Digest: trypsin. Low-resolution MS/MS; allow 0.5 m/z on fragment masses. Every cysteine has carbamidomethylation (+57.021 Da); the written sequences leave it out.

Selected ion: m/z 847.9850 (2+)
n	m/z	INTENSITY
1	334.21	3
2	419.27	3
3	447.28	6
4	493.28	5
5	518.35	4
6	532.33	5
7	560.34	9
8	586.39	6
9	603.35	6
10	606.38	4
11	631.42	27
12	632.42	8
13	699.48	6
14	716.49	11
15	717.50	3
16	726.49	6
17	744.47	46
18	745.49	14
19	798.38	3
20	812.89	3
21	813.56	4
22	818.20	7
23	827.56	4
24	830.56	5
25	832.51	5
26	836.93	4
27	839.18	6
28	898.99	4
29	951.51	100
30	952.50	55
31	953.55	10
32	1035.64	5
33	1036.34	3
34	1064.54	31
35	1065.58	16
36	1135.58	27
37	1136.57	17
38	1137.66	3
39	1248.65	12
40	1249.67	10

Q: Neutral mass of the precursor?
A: 1693.955 Da, the result of (m/z minus 1.00728) times 2.

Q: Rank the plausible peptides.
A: YLGLLALPTFIFGNR - 99%

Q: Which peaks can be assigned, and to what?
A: 493.28 is y4, 606.38 is y5, 951.51 is y8, 1064.54 is y9, 1135.58 is y10, 1248.65 is y11, 334.21 is b3, 447.28 is b4, 560.34 is b5, 631.42 is b6, 744.47 is b7, 726.49 is b7-18, 419.27 is a4, 532.33 is a5, 603.35 is a6, 716.49 is a7, 813.56 is a8, 839.18 is prec-18^2, 632.42 is b6 13C, 745.49 is b7 13C, 952.50 is y8 13C, 1065.58 is y9 13C, 1136.57 is y10 13C, 1249.67 is y11 13C